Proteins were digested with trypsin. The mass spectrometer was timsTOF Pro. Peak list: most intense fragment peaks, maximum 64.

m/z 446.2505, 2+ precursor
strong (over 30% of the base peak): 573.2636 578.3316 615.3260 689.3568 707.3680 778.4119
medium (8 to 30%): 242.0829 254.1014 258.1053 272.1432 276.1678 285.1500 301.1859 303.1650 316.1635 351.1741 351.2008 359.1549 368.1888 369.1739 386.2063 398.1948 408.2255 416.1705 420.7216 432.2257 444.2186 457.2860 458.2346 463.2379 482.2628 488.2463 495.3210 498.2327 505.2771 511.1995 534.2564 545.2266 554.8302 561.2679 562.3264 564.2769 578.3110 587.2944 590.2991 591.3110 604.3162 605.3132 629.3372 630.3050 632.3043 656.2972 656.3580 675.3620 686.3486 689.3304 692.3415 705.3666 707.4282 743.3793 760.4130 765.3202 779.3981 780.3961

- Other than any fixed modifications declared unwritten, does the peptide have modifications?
  Negative.

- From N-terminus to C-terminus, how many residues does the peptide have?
  It contains 8 residues.

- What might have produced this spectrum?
  LAEGLNFK, probability 95%

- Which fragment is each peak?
  y3: 408.2255
int. GLNF: 432.2257
y5: 578.3316
y6-H2O: 689.3568
y6: 707.3680
y7-H2O: 760.4130
y7: 778.4119

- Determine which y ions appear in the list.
  y3, y5, y6 and y7.

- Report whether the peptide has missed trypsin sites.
  None.

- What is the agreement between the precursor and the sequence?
  Calc. m/z 446.2504, error +0.3 ppm.

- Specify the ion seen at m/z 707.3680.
  At m/z 707.3680 the ion is y6, which denotes the last 6 residues (EGLNFK), charge 1+.